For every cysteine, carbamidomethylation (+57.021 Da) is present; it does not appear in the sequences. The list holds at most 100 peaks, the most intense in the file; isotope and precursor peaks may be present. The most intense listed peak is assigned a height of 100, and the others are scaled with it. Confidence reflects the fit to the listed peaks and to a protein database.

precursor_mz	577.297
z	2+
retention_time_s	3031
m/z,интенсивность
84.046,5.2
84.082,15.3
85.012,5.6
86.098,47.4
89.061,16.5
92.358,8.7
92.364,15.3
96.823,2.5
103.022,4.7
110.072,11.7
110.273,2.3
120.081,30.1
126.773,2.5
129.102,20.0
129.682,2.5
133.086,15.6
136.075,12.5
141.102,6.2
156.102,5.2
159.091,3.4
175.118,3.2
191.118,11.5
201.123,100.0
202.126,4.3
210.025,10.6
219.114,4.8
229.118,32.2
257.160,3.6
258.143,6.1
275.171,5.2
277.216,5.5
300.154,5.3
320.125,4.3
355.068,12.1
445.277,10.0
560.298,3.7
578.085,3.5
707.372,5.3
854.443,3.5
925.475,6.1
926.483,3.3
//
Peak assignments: 275.171 -> y2 | 445.277 -> y4 | 560.298 -> y5 | 707.372 -> y6 | 854.443 -> y7 | 925.475 -> y8 | 229.118 -> b2 | 300.154 -> b3 | 129.102 -> y1-H2O | 257.160 -> y2-H2O | 258.143 -> y2-NH3 | 201.123 -> a2 | 191.118 -> internal AF-CO | 219.114 -> internal AF | 320.125 -> internal FDG | 84.046 -> Imm-Q-NH3 | 84.082 -> Imm-K-NH3 | 86.098 -> Imm-L/I | 120.081 -> Imm-F | 202.126 -> a2 iso1 | 926.483 -> y8 iso1
Putative peptide: DIAFFDGLQK
Estimated confidence: very high, 99%
Elemental formula: C54H80N12O16
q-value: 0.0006
From protein: Plakophilin-3 isoform X1 (LOC106561813, A0A1S3KSG0)
Species: Salmo salar

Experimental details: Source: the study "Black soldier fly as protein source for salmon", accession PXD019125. Sampled organism(s): Salmo salar. Recorded for this sample: material: skin mucus; time: 7 weeks of feeding. Cleaved with trypsin. Spectra were acquired by HCD fragmentation; the instrument was Q Exactive.